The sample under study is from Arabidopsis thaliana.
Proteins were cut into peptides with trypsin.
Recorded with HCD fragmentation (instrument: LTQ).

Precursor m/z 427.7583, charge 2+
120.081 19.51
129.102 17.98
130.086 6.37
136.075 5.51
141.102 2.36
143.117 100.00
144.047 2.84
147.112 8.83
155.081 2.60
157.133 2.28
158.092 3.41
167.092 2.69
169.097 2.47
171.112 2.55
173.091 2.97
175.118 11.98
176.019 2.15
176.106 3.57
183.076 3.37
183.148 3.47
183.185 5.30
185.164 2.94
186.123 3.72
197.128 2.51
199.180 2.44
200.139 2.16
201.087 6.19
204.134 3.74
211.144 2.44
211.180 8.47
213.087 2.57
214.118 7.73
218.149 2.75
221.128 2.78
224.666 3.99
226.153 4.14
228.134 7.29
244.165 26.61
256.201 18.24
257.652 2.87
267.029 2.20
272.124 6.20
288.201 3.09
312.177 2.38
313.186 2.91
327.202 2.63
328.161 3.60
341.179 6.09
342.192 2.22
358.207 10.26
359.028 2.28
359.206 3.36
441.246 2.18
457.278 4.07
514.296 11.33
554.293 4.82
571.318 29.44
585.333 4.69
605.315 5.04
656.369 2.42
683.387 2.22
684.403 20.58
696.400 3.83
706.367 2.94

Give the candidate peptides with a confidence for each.
(+57.02)-IINVNPK
Match confidence: high, 90%

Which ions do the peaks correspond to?
mz,ion
129.10,y1-H2O
130.09,y1-NH3
143.12,a1
147.11,y1
171.11,b1
186.12,int NV-CO
200.14,int IN-CO
214.12,int NV
226.15,y2-H2O
228.13,int IN
244.17,y2
256.20,a2
327.20,int INV
328.16,int NVN
341.18,y3-NH3
358.21,y3
441.25,int INVN
457.28,y4
554.29,y5-NH3
571.32,y5
684.40,y6

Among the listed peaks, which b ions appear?
b1.

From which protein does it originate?
Pectinesterase PPME1 (PPME1, Q84WM7), residues 66 to 72 (shared; other genes: 8).

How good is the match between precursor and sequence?
By calculation the m/z is 427.7584, which means an error of -0.1 ppm.